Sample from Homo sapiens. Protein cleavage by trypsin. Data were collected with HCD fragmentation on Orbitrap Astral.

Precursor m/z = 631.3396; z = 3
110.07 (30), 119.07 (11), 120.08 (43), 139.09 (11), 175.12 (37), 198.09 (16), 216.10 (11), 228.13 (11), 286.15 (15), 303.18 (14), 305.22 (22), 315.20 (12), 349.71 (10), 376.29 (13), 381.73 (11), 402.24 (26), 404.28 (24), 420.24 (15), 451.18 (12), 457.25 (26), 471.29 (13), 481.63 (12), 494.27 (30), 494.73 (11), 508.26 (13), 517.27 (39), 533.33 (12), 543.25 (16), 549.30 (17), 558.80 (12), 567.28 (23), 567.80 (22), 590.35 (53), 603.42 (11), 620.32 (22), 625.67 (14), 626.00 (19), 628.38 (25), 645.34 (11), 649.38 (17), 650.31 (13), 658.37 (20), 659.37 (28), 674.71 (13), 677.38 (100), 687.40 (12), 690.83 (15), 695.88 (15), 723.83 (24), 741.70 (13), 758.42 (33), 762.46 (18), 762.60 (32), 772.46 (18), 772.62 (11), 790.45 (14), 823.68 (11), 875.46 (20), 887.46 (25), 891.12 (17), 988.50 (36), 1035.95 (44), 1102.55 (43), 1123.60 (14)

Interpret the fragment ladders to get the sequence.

Precursor m/z = 631.3396, charge = 3+, neutral mass = 1890.997 Da.

y ladder from the C-terminus, baseline water + proton = 19.018:
y1 175.12: +156.10 = R
y2 303.18: +128.06 = Q
y3 402.24: +99.06 = V
y4 517.27: +115.03 = D
y5 645.34: +128.07 = Q
y6 758.42: +113.08 = L/I
y7 887.46: +129.04 = E
y8 988.50: +101.04 = T
y9 1102.55: +114.05 = N
End of the y ladder to MH+: 789.45 = an unresolved gap

The b series is read from the N-terminus and starts from a proton (1.007):
b1 420.24: +419.23 = perhaps D, after taking off the terminal +304.21
b2 533.33: +113.09 = L/I
b3 590.35: +57.02 = G
b4 677.38: +87.03 = S
b5 790.45: +113.07 = L/I

Together the steps give {419.23}LGSLNTELQDVQR, with each open stretch written as its mass. L is written for L/I.

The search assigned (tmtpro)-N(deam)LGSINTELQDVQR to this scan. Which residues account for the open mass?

- (tmtpro)-N(deam): calculated 419.234, observed 419.23
The whole peptide comes to 1890.997 Da, against 1890.997 measured.

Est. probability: 99%
Peaks accounted for: y1 at 175.12 | y2 at 303.18 | y3 at 402.24 | y4 at 517.27 | y5 at 645.34 | y6 at 758.42 | y7 at 887.46 | y8 at 988.50 | y9 at 1102.55 | b1 at 420.24 | b2 at 533.33 | b3 at 590.35 | b4 at 677.38 | b5 at 790.45 | y2-NH3 at 286.15 | y9-NH3 2+ at 543.25 | b4-H2O at 659.37 | b5-H2O at 772.46 | a4 at 649.38 | a5 at 762.46 | parent-NH3 3+ at 625.67 | NT-H2O internal at 198.09 | NT internal at 216.10 | IN internal at 228.13 | cleaved tag at 305.22 | parent-NH3 3+ iso1 at 626.00